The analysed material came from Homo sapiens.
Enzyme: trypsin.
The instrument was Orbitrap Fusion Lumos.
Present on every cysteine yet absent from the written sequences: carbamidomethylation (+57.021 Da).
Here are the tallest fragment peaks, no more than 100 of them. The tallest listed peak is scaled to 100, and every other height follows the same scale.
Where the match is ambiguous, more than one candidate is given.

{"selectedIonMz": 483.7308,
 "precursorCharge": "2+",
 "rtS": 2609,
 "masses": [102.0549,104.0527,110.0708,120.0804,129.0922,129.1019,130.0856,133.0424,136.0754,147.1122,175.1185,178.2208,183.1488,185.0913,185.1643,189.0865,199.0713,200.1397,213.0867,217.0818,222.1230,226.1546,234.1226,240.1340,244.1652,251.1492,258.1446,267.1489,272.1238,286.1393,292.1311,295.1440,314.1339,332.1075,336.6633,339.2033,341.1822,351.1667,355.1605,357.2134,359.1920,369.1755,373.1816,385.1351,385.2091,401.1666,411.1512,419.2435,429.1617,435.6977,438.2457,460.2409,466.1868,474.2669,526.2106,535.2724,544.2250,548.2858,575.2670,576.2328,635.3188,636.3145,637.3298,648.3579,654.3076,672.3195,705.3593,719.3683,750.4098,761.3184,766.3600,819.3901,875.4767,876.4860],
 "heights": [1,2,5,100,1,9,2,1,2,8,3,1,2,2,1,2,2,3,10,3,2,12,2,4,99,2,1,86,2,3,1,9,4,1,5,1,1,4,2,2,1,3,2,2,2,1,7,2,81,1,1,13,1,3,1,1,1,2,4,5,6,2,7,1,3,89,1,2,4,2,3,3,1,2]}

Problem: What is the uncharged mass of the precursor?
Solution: The m/z less the proton mass (1.00728), all multiplied by 2, is 965.447 Da.

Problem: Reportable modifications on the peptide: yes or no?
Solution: No, nothing to report.

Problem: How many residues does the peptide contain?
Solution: Residues: 8.

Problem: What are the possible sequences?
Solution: FFPDTDPK
Match confidence: very strong

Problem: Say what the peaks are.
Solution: 120.0804 = immonium F; 244.1652 = y2; 672.3195 = y6; 267.1489 = a2; 429.1617 = int. PDTD; 460.2409 = y4; 226.1546 = y2-18; 213.0867 = int. PD; 129.1019 = y1-18; 295.1440 = b2; 147.1122 = y1; 336.6633 = y6(2+); 314.1339 = int. PDT; 575.2670 = y5; 654.3076 = y6-18; 819.3901 = y7; 217.0818 = int. DT; 185.0913 = int. PD-28; 189.0865 = int. DT-28; 199.0713 = int. DT-18; 130.0856 = y1-17; 359.1920 = y3; 526.2106 = int. PDTDP; 332.1075 = int. DTD; 341.1822 = y3-18